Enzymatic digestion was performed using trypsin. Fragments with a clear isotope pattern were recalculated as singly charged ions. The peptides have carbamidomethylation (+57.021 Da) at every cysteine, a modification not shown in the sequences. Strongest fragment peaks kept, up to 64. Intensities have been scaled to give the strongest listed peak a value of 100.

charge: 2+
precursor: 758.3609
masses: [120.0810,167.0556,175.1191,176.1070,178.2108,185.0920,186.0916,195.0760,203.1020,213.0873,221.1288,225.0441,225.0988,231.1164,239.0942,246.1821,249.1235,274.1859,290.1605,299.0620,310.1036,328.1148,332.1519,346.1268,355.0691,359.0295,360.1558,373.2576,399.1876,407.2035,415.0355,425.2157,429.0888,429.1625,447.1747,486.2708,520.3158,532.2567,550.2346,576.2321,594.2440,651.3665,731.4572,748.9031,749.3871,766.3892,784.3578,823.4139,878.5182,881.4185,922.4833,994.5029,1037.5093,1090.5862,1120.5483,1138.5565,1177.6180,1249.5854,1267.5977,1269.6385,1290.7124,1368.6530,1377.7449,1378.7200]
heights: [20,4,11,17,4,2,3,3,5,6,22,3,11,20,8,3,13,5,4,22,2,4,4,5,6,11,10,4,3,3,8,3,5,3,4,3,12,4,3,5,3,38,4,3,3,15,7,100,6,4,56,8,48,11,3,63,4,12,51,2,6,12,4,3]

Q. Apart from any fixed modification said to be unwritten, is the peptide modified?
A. No modifications to list.

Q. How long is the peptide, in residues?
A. 13 residues long.

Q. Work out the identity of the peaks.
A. y(1) +R (175.1191), y(2) +V (274.1859), y(3) +V (373.2576), y(5) +MF (651.3665), y(6) +D (766.3892), y(7) +G (823.4139), y(8) +V (922.4833), y(9) +D (1037.5093), y(10) +T (1138.5565), y(11) +E (1267.5977), y(12) +T (1368.6530), b(2) +FT (249.1235), b(5) +ETD (594.2440), y(10)-18 (1120.5483), y(11)-18 (1249.5854), b(2)-18 (231.1164), b(3)-18 (360.1558), b(5)-18 (576.2321), a(2) (221.1288), internal ETD-18 (328.1148), internal ETD (346.1268), internal TETD (447.1747), imm(F) (120.0810)

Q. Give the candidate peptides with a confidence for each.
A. FTETDVGDMFVVR
Conf.: very strong

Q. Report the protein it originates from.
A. Carbonic anhydrase (LOC113492868, A0A7E5VDP1, Trichoplusia ni), residues 49 to 61.

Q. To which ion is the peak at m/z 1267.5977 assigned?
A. The peak at m/z 1267.5977 belongs to y(11), i.e. the last 11 residues (ETDVGDMFVVR), charge 1+.

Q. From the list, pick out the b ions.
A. b2 and b5.